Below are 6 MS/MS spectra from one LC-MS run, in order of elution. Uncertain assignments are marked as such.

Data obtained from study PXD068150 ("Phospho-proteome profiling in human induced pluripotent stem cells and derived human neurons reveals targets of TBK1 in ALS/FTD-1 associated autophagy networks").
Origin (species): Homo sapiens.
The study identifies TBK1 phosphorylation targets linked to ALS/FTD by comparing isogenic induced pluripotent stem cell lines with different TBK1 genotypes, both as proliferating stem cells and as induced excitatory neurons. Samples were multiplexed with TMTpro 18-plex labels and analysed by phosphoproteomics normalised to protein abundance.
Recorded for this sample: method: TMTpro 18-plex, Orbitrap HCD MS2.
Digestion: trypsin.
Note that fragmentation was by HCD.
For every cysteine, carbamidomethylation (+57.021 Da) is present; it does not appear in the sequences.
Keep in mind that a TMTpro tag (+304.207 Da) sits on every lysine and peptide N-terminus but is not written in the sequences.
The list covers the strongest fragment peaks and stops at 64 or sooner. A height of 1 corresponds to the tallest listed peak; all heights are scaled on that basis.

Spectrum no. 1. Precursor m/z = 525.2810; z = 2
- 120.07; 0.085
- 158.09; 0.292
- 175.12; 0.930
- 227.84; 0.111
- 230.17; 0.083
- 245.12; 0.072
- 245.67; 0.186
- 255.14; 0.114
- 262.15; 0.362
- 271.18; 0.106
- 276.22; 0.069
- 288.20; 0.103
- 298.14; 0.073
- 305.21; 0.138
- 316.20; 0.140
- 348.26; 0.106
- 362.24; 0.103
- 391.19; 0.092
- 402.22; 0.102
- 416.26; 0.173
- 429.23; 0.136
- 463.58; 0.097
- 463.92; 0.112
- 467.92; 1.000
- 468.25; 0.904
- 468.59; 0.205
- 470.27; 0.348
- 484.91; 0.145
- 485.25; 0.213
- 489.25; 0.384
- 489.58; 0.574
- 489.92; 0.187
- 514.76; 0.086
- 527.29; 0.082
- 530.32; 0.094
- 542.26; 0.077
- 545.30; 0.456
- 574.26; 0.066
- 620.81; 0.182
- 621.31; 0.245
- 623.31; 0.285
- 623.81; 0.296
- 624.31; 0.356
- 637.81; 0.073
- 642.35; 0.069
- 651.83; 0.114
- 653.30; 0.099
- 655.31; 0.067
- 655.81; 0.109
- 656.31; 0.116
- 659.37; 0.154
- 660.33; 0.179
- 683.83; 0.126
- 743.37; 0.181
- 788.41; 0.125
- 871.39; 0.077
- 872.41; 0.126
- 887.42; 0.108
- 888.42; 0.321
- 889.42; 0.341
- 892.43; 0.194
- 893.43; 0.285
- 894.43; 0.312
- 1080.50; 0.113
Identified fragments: y1 (175.12), y2 (262.15), y3 (391.19), b1 (362.24), b3 (530.32), b4 (659.37), b5 (788.41), y1-NH3 (158.09), y2-NH3 (245.12), intact tag (305.21)
Putative peptide: GPAEESR (98%)
Modifications: only the fixed ones
Neutral mass: 1048.547 Da

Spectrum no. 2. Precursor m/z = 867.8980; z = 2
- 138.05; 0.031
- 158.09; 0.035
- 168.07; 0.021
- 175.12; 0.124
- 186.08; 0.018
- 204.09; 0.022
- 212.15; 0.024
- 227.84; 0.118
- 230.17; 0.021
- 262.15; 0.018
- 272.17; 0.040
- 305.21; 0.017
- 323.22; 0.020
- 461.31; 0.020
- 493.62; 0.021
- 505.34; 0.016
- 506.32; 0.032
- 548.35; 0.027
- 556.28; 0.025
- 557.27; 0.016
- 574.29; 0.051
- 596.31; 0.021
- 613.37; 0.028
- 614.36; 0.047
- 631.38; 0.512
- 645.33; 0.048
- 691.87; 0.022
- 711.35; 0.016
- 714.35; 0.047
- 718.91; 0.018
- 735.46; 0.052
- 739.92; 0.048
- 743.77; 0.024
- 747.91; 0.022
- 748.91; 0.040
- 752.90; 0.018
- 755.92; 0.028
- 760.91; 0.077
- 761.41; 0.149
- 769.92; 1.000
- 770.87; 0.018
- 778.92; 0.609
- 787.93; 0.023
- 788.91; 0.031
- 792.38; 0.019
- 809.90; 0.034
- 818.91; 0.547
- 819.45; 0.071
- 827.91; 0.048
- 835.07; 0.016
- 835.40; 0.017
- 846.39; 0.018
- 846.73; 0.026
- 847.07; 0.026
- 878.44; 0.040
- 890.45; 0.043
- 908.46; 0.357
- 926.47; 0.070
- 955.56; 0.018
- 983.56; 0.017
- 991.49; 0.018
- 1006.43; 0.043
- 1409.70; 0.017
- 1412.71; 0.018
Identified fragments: y1 (175.12), y2 (262.15), y5 (574.29), y6 (645.33), y9 (1006.43), b2 (548.35), y1-NH3 (158.09), y5-H2O (556.28), y5-NH3 (557.27), y7-H3PO4 (714.35), y9-H3PO4 (908.46), b3-H3PO4 (631.38), b3-H2O (711.35), prec-H3PO4 2+ (818.91), intact tag (305.21)
Putative peptide: SRT(ph)PPS(ph)APSQSR (85%) / RST(ph)PPS(ph)APSQSR (5%)
Modifications: phosphorylation on T3 and phosphorylation on S6
Neutral mass: 1733.781 Da

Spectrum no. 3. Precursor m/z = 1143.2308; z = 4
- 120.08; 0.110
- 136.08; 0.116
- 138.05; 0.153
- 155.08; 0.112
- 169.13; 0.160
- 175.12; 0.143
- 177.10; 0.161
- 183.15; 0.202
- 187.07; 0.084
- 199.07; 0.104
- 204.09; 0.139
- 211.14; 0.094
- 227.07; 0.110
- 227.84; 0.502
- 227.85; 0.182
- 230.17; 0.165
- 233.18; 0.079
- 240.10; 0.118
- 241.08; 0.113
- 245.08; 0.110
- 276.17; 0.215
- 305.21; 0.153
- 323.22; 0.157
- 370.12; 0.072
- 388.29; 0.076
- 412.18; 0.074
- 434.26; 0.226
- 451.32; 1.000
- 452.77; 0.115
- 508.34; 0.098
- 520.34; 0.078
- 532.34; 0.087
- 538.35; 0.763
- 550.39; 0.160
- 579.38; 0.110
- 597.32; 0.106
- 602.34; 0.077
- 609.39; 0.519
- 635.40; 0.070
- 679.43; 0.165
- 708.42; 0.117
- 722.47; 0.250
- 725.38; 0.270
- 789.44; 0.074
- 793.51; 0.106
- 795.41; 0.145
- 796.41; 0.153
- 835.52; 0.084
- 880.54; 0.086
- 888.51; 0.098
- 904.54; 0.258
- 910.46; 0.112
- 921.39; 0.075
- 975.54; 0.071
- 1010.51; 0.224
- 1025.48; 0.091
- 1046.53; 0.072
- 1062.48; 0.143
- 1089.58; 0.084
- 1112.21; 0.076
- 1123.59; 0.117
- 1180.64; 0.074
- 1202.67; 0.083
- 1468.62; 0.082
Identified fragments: y1 (451.32), y2 (538.35), y3 (609.39), y4 (722.47), y5 (793.51), y6 (880.54), b1 (434.26), b2 (597.32), b3 (725.38), b4 (796.41), b5 (910.46), b6 (1025.48), y2-H2O (520.34), b11-H3PO4 (1468.62), immonium Y (136.08), intact tag (305.21)
Putative peptide: EYQANDS(ph)DSDGPILYTDDEDEDEDEDGSGESALASK (45%) / EYQANDSDS(ph)DGPILYTDDEDEDEDEDGSGESALASK (25%) / EYQANDSDSDGPILYTDDEDEDEDEDGS(ph)GESALASK (10%)
Neutral mass: 4568.894 Da

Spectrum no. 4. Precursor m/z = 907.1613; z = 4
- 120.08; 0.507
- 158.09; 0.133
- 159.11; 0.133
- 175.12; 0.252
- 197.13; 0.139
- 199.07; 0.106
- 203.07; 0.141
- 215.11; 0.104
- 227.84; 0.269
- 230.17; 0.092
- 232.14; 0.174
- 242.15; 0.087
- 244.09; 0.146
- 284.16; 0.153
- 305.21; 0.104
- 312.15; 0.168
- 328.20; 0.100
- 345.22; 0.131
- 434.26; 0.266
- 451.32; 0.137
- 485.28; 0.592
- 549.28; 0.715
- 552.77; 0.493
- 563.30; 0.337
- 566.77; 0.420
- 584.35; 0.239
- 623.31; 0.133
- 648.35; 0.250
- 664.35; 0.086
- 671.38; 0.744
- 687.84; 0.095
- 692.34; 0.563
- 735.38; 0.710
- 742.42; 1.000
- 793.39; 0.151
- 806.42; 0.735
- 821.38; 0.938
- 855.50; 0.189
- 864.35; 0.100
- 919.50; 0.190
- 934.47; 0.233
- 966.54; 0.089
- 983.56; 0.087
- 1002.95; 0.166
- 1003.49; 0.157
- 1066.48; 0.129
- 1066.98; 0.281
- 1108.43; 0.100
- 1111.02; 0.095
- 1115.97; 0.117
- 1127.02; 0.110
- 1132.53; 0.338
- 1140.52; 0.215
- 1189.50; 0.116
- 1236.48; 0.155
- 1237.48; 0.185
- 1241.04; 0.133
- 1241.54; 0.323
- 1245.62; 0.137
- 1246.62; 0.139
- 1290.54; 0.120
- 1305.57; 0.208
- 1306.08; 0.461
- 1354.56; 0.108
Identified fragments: y1 (175.12), y2 (232.14), y3 (345.22), y5 (549.28), y6 (648.35), y7 (735.38), y8 (806.42), y9 (919.50), b1 (434.26), b2 (563.30), b3 (692.34), b4 (821.38), b5 (934.47), y1-NH3 (158.09), y2-NH3 (215.11), y3-NH3 (328.20), y5-CH4SO (485.28), y6-CH4SO (584.35), y7-CH4SO (671.38), y8-CH4SO (742.42), y9-CH4SO (855.50), y10-CH4SO (983.56), b6-H3PO4 (1003.49), b7-H3PO4 (1132.53), b8-H3PO4 (1245.62), b15-H3PO4 2+ (1066.48), b18-H3PO4 2+ (1241.04), a3 (664.35), a4 (793.39), int(SD) (203.07), int(LQ) (242.15), int(DQ) (244.09), immonium F (120.08), intact tag (305.21), b15-H3PO4 2+ M+1 (1066.98), b18-H3PO4 2+ M+1 (1241.54), b8-H3PO4 M+1 (1246.62)
Putative peptide: EEEEIS(ph)ELQEDDRDQFSDQLASVGM(ox)LGR (99%)
Modifications: phosphorylation on S6 and oxidation on M25
Neutral mass: 3624.616 Da

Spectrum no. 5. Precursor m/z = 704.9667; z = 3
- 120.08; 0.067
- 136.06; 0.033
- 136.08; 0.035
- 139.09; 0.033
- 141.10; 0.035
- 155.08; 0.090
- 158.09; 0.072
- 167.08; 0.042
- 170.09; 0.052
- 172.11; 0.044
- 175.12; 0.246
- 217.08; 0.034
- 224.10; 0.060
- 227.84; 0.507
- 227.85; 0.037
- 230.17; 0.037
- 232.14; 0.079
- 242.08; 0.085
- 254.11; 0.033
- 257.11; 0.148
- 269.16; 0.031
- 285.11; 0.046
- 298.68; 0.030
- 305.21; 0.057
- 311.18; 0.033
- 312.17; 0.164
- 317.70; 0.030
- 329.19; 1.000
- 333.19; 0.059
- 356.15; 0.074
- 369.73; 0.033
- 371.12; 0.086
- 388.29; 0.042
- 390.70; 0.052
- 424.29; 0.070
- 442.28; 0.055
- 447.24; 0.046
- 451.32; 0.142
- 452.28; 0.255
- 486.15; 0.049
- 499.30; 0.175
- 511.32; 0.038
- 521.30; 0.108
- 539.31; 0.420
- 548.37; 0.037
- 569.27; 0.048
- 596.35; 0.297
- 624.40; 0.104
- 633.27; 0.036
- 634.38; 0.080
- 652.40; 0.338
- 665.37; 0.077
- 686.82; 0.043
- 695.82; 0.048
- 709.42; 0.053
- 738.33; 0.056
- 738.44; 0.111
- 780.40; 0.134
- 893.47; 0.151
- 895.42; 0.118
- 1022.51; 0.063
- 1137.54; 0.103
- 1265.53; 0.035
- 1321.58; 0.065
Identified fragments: y1 (175.12), y2 (232.14), y3 (329.19), y4 (442.28), y5 (499.30), y6 (596.35), y6 2+ (298.68), b1 (452.28), b2 (539.31), b3 (652.40), b4 (709.42), y1-NH3 (158.09), y3-H2O (311.18), y3-NH3 (312.17), y7-H3PO4 (665.37), y7-H3PO4 2+ (333.19), y8-H3PO4 (780.40), y8-H3PO4 2+ (390.70), y9-H3PO4 (895.42), b2-H2O (521.30), b3-H2O (634.38), b6-H3PO4 (893.47), b7-H3PO4 (1022.51), b8-H3PO4 (1137.54), a1 (424.29), a2 (511.32), a3 (624.40), int(PG) (155.08), immonium F (120.08), intact tag (305.21)
Putative peptide: FSIGS(ph)DEDDS(ph)PGLPGR (99%)
Modifications: phosphorylation on S5 and phosphorylation on S10
Neutral mass: 2111.878 Da

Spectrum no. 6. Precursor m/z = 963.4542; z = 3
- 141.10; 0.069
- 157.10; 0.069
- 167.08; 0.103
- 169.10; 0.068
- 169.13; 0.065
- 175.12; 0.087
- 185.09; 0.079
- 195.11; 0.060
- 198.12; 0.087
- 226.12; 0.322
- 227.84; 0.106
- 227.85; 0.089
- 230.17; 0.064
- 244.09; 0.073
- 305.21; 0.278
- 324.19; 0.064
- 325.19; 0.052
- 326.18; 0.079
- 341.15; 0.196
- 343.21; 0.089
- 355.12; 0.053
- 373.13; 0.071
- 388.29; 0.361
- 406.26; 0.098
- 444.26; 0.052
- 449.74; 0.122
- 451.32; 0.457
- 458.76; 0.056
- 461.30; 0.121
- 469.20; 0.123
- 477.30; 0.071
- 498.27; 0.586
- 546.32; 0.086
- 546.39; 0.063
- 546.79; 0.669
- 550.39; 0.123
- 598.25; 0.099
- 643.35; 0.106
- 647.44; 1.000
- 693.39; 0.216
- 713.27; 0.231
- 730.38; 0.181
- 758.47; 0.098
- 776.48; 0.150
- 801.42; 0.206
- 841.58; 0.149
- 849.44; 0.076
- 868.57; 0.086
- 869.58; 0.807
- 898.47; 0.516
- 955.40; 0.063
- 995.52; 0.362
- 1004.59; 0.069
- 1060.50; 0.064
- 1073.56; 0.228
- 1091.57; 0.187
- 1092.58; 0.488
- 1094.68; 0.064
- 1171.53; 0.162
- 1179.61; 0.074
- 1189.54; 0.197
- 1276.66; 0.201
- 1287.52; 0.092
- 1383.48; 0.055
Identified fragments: y1 (451.32), y2 (550.39), y3 (647.44), y4 (776.48), y6 (1004.59), y11 2+ (801.42), b1 (406.26), b2 (477.30), b8 (1287.52), y4-H2O (758.47), b3-H3PO4 (546.32), b4-H3PO4 (693.39), b7-H3PO4 (1060.50), b8-H3PO4 (1189.54), int(PQD) (341.15), int(DQE-H2O) (355.12), int(DQE) (373.13), int(PQDQ) (469.20), int(PQDQE) (598.25), int(PQDQED) (713.27), intact tag (305.21)
Putative peptide: TAS(ph)FS(ph)SLEPQDQEDLEPVK (45%) / TAS(ph)FSS(ph)LEPQDQEDLEPVK (35%) / TASFS(ph)S(ph)LEPQDQEDLEPVK (15%)
Neutral mass: 2887.341 Da